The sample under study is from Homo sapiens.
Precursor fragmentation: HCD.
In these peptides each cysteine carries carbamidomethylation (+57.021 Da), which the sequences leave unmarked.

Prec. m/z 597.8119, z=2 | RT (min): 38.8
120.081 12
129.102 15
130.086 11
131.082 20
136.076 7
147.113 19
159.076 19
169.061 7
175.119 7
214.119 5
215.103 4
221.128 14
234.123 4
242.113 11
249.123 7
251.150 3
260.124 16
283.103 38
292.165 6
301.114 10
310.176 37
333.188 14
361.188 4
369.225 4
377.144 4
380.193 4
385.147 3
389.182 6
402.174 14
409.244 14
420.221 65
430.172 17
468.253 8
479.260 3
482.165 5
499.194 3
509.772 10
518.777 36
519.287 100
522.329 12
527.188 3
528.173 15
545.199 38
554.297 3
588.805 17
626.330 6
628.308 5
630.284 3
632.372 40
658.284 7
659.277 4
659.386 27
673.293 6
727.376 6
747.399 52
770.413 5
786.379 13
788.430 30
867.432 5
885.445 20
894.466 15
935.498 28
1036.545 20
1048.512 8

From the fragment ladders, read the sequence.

Neutral precursor mass: 1193.609 Da, from m/z 597.8119 at charge 2+.

y-ion ladder, read starting at the C-terminus, from H2O plus a proton (19.018):
y1 147.113: +128.095 = K
y2 310.176: +163.063 = Y
y3 409.244: +99.068 = V
y4 522.329: +113.085 = L/I
y5 659.386: +137.057 = H
y6 788.430: +129.044 = E
y7 935.498: +147.068 = F
y8 1036.545: +101.047 = T
Gap between the last y ion and the whole peptide (MH+): 158.07 = a mass that would fit A + S, or G + T

b ladder, starting at 1.007 for a proton, read from the N-terminus:
b2 159.076: +158.069 = a mass that would fit A + S, or G + T
b3 260.124: +101.048 = T
b ion 673.293: +413.169 = a gap of unknown composition
b ion 786.379: +113.086 = L/I
b ion 885.445: +99.066 = V
b ion 1048.512: +163.067 = Y
From the final b ion to the full peptide (MH+, water subtracted): 128.09 = K

The steps fix <gap 158.069>TFEHLVYK, where a mass stands for residues that they leave open. Read L as L or I.

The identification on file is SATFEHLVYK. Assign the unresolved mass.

158.069 Da is SA, whose residues add up to 158.069.
Whole peptide: calculated 1193.608 Da, measured 1193.609.

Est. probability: 0.99
Peak identities: Imm-F (120.08), y(1)-H2O (129.10), y(1)-NH3 (130.09), a(2) (131.08), Imm-Y (136.08), y(1) (147.11), b(2) (159.08), int TF-CO (221.13), b(3)-H2O (242.11), int TF (249.12), int HL (251.15), b(3) (260.12), y(2)-H2O (292.17), y(2) (310.18), int EHL (380.19), b(4)-H2O (389.18), y(3) (409.24), y(7)++ (468.25), int EHLV (479.26), y(8)-H2O++ (509.77), y(8)++ (518.78), y(4) (522.33), y(9)++ (554.30), p-H2O++ (588.81), y(5) (659.39), b(6) (673.29), y(6)-H2O (770.41), b(7) (786.38), y(6) (788.43), b(8)-H2O (867.43), b(8) (885.45), y(7) (935.50), y(8) (1036.55), b(9) (1048.51)